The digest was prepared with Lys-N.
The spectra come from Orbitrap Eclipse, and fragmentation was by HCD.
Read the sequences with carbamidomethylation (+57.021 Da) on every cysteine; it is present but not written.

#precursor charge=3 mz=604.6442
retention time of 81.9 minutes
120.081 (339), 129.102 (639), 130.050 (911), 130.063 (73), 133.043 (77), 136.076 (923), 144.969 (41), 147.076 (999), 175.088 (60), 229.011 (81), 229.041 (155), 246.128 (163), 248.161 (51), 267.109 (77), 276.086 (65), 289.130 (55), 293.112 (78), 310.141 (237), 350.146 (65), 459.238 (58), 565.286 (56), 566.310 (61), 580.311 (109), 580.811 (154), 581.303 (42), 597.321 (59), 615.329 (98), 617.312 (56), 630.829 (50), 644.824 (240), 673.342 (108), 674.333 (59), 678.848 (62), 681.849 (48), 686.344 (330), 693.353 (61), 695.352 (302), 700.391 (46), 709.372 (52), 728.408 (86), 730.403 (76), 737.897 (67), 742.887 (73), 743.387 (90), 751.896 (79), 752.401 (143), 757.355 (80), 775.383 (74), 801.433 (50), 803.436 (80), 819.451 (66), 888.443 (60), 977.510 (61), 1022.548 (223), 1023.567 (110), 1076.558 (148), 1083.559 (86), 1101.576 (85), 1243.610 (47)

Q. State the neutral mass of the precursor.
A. It comes to 1810.911 Da, via (m/z − 1.00728) × 3.

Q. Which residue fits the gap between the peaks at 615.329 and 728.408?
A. That is a gap of 113.079, so it matches leucine or isoleucine (L/I) (residue mass 113.084).

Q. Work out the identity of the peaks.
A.
147.08,y1
310.14,y2
289.13,b2
459.24,b4
615.33,b6
728.41,b7
1022.55,b9
580.31,b10^2
644.82,b11^2
695.35,b12^2
751.90,b13^2
130.05,y1-NH3
293.11,y2-NH3
597.32,b6-H2O
686.34,b12-H2O^2
742.89,b13-H2O^2
743.39,b13-NH3^2
267.11,HE internal
120.08,Imm-F
133.04,Imm-C(cam)
136.08,Imm-Y
580.81,b10^2 M+1
752.40,b13^2 M+1

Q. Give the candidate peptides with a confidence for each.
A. KCIGGVIFFHETLYQ, firm